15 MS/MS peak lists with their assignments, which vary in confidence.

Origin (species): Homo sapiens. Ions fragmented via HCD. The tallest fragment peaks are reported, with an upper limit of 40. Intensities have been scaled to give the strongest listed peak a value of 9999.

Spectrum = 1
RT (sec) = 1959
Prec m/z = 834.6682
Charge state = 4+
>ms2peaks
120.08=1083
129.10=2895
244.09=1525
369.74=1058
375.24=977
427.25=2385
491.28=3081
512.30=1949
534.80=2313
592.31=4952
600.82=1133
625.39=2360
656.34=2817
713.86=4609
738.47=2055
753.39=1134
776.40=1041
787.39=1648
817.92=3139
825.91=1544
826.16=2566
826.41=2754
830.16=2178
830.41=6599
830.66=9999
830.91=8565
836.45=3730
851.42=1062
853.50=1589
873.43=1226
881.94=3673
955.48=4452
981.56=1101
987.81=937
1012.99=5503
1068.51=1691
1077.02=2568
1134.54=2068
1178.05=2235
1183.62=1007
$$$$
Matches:
  KFVHLLDQSDQDFQEELDLMKMREEVI, probability 99%
Bonds covered: 14 of 26; Protein: Ras GTPase-activating-like protein IQGAP1 (IQGAP1, P46940)
Labelled peaks:
mz,ion
776.40,y_6
753.39,y_12++
817.92,y_13++
881.94,y_14++
955.48,y_15++
1012.99,y_16++
1077.02,y_17++
1134.54,y_18++
1178.05,y_19++
987.81,y_24+++
375.24,b_3
512.30,b_4
625.39,b_5
738.47,b_6
369.74,b_6++
853.50,b_7
427.25,b_7++
981.56,b_8
491.28,b_8++
534.80,b_9++
1183.62,b_10
592.31,b_10++
656.34,b_11++
713.86,b_12++
787.39,b_13++
851.42,b_14++
873.43,y_14-NH3++
1068.51,y_17-NH3++
830.16,precursor-H2O++++
830.41,precursor-NH3++++
244.09,internal DQ
120.08,imm. F
830.66,precursor-NH3++++ M+1
830.91,precursor-NH3++++ M+2

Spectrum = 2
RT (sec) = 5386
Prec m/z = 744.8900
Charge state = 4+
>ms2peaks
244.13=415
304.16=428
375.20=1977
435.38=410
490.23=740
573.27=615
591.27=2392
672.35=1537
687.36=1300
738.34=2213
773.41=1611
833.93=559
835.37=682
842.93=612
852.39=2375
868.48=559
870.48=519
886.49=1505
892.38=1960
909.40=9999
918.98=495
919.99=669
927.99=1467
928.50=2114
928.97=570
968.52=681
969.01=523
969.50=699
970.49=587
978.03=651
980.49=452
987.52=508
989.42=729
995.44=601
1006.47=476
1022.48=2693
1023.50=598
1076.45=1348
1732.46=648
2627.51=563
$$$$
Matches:
  TVDKDITLTNDKPATAIGVIGNFTDAER as its M+1 isotope, probability 85%
Bonds covered: 14 of 27; Protein: Kinesin-1 heavy chain (KIF5B, P33176)
Labelled peaks:
mz,ion
304.16,y_2
375.20,y_3
490.23,y_4
591.27,y_5
738.34,y_6
852.39,y_7
909.40,y_8
1022.48,y_9
672.35,b_6
773.41,b_7
886.49,b_8
987.52,b_9
842.93,b_16++
927.99,b_18++
573.27,y_5-H2O
835.37,y_7-NH3
892.38,y_8-NH3
928.97,y_18-H2O++
868.48,b_8-H2O
833.93,b_16-H2O++
918.98,b_18-H2O++
968.52,b_19-H2O++
969.01,b_19-NH3++
244.13,internal DK
928.50,b_18++ M+1
969.50,b_19-NH3++ M+1

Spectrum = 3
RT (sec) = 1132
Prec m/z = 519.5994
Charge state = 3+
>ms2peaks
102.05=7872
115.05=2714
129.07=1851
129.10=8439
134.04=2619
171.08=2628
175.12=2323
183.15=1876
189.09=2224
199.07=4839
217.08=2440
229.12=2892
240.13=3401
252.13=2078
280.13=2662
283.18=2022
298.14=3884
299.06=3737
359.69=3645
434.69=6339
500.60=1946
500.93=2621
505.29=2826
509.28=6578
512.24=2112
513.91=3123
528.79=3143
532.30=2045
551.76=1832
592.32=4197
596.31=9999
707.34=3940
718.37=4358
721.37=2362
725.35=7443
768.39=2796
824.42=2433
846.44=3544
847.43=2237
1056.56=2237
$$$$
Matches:
  GGEEKPIGAGEEKQK, probability 90%
Bonds covered: 6 of 14; Protein: Threonine--tRNA ligase 1, cytoplasmic (TARS1, P26639)
Labelled peaks:
mz,ion
532.30,y_4
718.37,y_6
359.69,y_6++
1056.56,y_10
528.79,y_10++
500.60,y_14+++
115.05,b_2
768.39,b_8
129.10,y_1-H2O
102.05,imm. E
500.93,y_14+++ M+1

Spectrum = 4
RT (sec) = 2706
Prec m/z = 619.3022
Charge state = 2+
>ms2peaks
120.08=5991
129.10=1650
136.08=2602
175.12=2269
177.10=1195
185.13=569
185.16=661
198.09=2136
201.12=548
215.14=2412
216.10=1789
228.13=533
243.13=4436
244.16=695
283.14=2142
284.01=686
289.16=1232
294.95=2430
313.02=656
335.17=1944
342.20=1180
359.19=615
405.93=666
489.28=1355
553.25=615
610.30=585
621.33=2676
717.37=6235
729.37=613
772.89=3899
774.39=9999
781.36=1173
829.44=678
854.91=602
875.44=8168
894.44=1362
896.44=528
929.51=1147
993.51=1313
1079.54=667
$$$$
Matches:
  ASGFTGPMSLGGR, probability 99%
Bonds covered: 8 of 12; Protein: Transcription factor E2-alpha (TCF3, P15923)
Labelled peaks:
mz,ion
175.12,y_1
289.16,y_3
489.28,y_5
717.37,y_7
359.19,y_7++
774.39,y_8
875.44,y_9
1079.54,y_11
216.10,b_3
198.09,b_3-H2O
610.30,precursor-H2O++
201.12,internal SL
228.13,internal LGG
120.08,imm. F

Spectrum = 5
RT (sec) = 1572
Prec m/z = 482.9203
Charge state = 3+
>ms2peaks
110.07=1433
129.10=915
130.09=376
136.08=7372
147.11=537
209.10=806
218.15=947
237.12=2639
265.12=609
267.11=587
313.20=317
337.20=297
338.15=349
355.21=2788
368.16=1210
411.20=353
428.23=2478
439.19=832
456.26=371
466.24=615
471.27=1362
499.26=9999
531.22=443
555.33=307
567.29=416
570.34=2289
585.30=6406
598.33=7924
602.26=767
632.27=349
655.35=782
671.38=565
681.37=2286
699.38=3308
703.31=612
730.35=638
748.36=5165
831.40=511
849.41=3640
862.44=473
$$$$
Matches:
  (carb)-IRDAVTYTEHAK, probability 99%
Bonds covered: 9 of 11; Protein: Histone H4 (H4C1, P62805)
Labelled peaks:
mz,ion
147.11,y_1
218.15,y_2
355.21,y_3
585.30,y_5
748.36,y_6
849.41,y_7
313.20,b_2
428.23,b_3
499.26,b_4
598.33,b_5
699.38,b_6
862.44,b_7
130.09,y_1-NH3
337.20,y_3-H2O
466.24,y_4-H2O
567.29,y_5-H2O
730.35,y_6-H2O
831.40,y_7-H2O
411.20,b_3-NH3
681.37,b_6-H2O
129.10,a_1
471.27,a_4
570.34,a_5
671.38,a_6
209.10,internal HA
237.12,internal TY-CO
265.12,internal TY
267.11,internal EH
338.15,internal EHA
368.16,internal TEH
439.19,internal TEHA
531.22,internal YTEH
110.07,imm. H
136.08,imm. Y

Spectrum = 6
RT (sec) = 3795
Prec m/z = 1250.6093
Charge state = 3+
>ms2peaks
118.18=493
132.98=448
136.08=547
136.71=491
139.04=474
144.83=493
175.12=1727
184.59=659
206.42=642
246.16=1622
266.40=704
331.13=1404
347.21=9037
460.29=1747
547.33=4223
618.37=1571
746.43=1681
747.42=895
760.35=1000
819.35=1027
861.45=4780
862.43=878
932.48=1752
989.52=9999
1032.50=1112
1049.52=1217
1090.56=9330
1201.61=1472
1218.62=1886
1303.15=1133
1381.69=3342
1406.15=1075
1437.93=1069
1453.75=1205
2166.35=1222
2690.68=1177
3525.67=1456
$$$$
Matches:
  YLKLETTWMTAVGLSEMAAEAAYQTGADQASITAR as its M+1 isotope, probability 90%
Bonds covered: 14 of 34; Protein: Diablo IAP-binding mitochondrial protein (DIABLO, Q9NR28)
Labelled peaks:
mz,ion
175.12,y_1
246.16,y_2
347.21,y_3
460.29,y_4
547.33,y_5
618.37,y_6
746.43,y_7
861.45,y_8
932.48,y_9
989.52,y_10
1090.56,y_11
1218.62,y_12
1381.69,y_13
862.43,y_17++
1201.61,y_12-NH3
136.08,imm. Y

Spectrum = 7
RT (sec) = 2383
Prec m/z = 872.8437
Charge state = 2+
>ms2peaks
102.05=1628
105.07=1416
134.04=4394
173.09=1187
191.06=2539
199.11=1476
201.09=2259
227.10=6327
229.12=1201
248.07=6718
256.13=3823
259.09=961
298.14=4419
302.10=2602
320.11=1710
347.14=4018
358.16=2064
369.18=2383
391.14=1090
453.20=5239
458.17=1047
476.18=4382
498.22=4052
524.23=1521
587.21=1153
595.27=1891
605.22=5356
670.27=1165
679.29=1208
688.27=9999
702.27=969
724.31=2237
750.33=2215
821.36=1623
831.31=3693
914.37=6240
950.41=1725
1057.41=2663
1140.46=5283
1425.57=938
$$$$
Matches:
  SC(cam)VEEPEPEPEAAEGD, probability 99%
Bonds covered: 11 of 15; Protein: Hepatoma-derived growth factor (HDGF, P51858)
Labelled peaks:
mz,ion
134.04,y_1
191.06,y_2
320.11,y_3
391.14,y_4
688.27,y_7
914.37,y_9
1140.46,y_11
248.07,b_2
347.14,b_3
476.18,b_4
605.22,b_5
702.27,b_6
831.31,b_7
1057.41,b_9
1425.57,b_13
302.10,y_3-H2O
670.27,y_7-H2O
458.17,b_4-H2O
587.21,b_5-H2O
173.09,internal EA-CO
199.11,internal EP-CO
201.09,internal EA
227.10,internal EP
229.12,internal VE
259.09,internal EE
298.14,internal PEA
358.16,internal VEE
369.18,internal PEAA
453.20,internal EPEP
498.22,internal PEAAE
524.23,internal PEPEA
595.27,internal PEPEAA
679.29,internal PEPEPE
102.05,imm. E

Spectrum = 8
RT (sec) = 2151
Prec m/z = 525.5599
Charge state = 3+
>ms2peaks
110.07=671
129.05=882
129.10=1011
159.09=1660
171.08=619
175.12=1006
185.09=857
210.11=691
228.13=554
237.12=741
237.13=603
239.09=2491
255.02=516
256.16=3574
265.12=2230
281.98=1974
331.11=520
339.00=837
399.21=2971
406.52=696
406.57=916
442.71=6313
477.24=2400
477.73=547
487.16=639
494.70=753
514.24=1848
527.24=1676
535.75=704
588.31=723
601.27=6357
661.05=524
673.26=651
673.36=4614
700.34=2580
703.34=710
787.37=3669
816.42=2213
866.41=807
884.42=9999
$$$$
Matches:
  (ac)-C(cam)SSQWPSVSDHSR, probability 99%
Bonds covered: 8 of 12; Protein: Myogenic factor 6 (MYF6, P23409)
Labelled peaks:
mz,ion
175.12,y_1
399.21,y_3
514.24,y_4
601.27,y_5
700.34,y_6
787.37,y_7
884.42,y_8
442.71,y_8++
535.75,y_9++
866.41,y_8-H2O
527.24,y_9-NH3++
487.16,b_4-H2O
185.09,internal PS
110.07,imm. H
159.09,imm. W

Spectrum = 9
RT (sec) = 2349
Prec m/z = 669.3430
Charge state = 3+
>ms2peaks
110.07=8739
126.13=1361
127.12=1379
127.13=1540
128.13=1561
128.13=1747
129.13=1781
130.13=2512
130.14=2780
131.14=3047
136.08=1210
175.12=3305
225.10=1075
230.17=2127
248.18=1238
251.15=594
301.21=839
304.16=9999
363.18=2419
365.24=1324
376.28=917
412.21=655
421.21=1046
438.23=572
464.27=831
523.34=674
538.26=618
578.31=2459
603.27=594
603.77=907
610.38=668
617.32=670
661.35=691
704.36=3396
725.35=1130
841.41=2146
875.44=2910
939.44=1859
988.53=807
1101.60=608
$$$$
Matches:
  TKAYNM(ox)VDIIHSVVDER, probability 90%
Bonds covered: 5 of 16; Protein: Propionyl-CoA carboxylase beta chain, mitochondrial (PCCB, P05166)
Labelled peaks:
mz,ion
175.12,y_1
304.16,y_2
617.32,y_5
704.36,y_6
841.41,y_7
421.21,y_7++
412.21,y_7-H2O++
225.10,internal HS
251.15,internal IH
110.07,imm. H
136.08,imm. Y

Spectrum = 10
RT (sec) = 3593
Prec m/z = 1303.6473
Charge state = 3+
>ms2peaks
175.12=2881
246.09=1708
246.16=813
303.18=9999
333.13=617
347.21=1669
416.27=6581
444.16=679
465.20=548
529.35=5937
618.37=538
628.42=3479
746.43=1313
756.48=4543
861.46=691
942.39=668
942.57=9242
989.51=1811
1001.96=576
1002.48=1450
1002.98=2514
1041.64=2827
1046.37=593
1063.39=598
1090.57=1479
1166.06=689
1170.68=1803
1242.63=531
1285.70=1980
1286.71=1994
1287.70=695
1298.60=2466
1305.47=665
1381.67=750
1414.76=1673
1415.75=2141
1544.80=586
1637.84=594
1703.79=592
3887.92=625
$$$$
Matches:
  YTLTSLYRQYTSLLGKM(ox)NSEEEDEVWQVIIGAR, probability 90%
Bonds covered: 12 of 32; Protein: Diablo IAP-binding mitochondrial protein (DIABLO, Q9NR28)
Labelled peaks:
mz,ion
175.12,y_1
246.16,y_2
303.18,y_3
416.27,y_4
529.35,y_5
628.42,y_6
756.48,y_7
942.57,y_8
1041.64,y_9
1170.68,y_10
1285.70,y_11
1414.76,y_12
1002.48,y_17-NH3++
1002.98,y_17-NH3++ M+1
1286.71,y_11 M+1
1415.75,y_12 M+1

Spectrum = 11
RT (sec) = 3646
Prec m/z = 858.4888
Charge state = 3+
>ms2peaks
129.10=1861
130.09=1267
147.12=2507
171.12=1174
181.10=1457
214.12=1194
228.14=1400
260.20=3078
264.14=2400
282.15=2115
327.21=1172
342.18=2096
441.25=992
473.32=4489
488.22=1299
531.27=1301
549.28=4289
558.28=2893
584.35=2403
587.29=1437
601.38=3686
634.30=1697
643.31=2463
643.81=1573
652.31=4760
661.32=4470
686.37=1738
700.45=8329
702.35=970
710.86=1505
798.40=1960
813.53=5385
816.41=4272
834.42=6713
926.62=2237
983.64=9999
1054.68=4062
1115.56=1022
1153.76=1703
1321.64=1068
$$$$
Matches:
  TLKKVRIFQDC(cam)EAGLLVELVLK as its M+1 isotope, probability 60%
  TLKKVRIFQ(deam)DC(cam)EAGLLVELVLK, probability 30%
Protein: Cyclic nucleotide-gated channel alpha-3 (CNGA3, Q16281)
Labelled peaks for the leading candidate:
mz,ion
147.12,y_1
260.20,y_2
601.38,y_5
700.45,y_6
813.53,y_7
926.62,y_8
983.64,y_9
1054.68,y_10
130.09,y_1-NH3
584.35,y_5-NH3
686.37,b_11-H2O++

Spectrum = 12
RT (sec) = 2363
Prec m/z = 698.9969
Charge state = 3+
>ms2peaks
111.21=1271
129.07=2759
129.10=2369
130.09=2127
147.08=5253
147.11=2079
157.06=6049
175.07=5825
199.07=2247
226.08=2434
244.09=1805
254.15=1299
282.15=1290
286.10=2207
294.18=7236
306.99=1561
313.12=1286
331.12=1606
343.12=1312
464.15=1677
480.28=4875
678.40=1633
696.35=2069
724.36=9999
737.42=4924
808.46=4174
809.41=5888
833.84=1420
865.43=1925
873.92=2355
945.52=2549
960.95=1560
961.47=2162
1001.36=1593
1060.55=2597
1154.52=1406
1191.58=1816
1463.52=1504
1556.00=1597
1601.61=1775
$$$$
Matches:
  SSSSEGLGAQMDHAGTVSVFK, probability 99%
Bonds covered: 12 of 20; Protein: Uncharacterized protein C19orf47 (C19orf47, Q8N9M1)
Labelled peaks:
mz,ion
147.11,y_1
294.18,y_2
480.28,y_4
737.42,y_7
808.46,y_8
945.52,y_9
1060.55,y_10
1191.58,y_11
724.36,y_14++
809.41,y_16++
873.92,y_17++
960.95,y_19++
175.07,b_2
129.10,y_1-H2O
130.09,y_1-NH3
865.43,y_17-NH3++
157.06,b_2-H2O
244.09,b_3-H2O
331.12,b_4-H2O
147.08,a_2
129.07,internal GA

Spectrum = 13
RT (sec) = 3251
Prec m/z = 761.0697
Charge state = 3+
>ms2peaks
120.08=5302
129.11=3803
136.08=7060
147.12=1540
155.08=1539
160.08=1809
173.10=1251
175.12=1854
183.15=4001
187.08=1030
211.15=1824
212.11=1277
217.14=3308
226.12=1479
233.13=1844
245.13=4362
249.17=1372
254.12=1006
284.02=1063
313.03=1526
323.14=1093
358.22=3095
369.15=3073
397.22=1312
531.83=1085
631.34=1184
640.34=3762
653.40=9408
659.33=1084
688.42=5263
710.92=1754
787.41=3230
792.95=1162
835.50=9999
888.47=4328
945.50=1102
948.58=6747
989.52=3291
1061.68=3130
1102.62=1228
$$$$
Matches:
  (ac)-LREAADYDPFLLFSANLKR, probability 45%
Labelled peaks:
mz,ion
175.12,y_1
688.42,y_6
948.58,y_8
653.40,y_11++
120.08,imm. F
136.08,imm. Y

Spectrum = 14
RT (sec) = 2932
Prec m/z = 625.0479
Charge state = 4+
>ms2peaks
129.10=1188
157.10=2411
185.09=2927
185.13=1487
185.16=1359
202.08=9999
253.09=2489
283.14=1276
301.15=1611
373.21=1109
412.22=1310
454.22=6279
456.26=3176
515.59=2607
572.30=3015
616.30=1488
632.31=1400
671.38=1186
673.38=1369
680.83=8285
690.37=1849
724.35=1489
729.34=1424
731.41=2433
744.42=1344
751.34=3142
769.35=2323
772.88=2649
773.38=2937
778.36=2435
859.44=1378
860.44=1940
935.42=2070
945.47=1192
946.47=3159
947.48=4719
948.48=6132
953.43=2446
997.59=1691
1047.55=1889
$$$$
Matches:
  EPRPN(deam)SSPSPSPGQASETPHPRPS, probability 90%
Bonds covered: 7 of 23; Protein: Sulfotransferase 2B1 (SULT2B1, O00204)
Labelled peaks:
mz,ion
456.26,y_4
690.37,y_6
632.31,y_12++
680.83,y_13++
454.22,y_13+++
724.35,y_14++
772.88,y_15++
515.59,y_15+++
769.35,b_7
953.43,b_9
185.09,y_2-H2O
751.34,b_7-H2O
935.42,b_9-H2O
283.14,internal PGQ
773.38,y_15++ M+1

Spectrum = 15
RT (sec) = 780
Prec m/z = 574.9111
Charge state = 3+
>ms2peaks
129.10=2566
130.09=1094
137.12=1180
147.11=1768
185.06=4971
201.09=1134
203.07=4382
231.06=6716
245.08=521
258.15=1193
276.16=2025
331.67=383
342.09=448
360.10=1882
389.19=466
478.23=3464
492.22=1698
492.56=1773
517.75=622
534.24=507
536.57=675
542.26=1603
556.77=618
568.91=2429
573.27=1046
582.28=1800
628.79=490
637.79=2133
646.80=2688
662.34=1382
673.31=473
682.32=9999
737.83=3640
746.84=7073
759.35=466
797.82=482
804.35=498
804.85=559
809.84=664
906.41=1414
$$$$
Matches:
  DDEAEEKEDKEEEK, probability 99%
Bonds covered: 12 of 13; Protein: Heat shock protein HSP 90-alpha (HSP90AA1, P07900)
Labelled peaks:
mz,ion
147.11,y_1
276.16,y_2
534.24,y_4
662.34,y_5
331.67,y_5++
389.19,y_6++
906.41,y_7
517.75,y_8++
582.28,y_9++
646.80,y_10++
682.32,y_11++
746.84,y_12++
804.35,y_13++
536.57,y_13+++
231.06,b_2
360.10,b_3
129.10,y_1-H2O
130.09,y_1-NH3
258.15,y_2-H2O
759.35,y_6-H2O
573.27,y_9-H2O++
637.79,y_10-H2O++
673.31,y_11-H2O++
737.83,y_12-H2O++
342.09,b_3-H2O
203.07,a_2
568.91,precursor-H2O+++
201.09,internal EA
245.08,internal DE
804.85,y_13++ M+1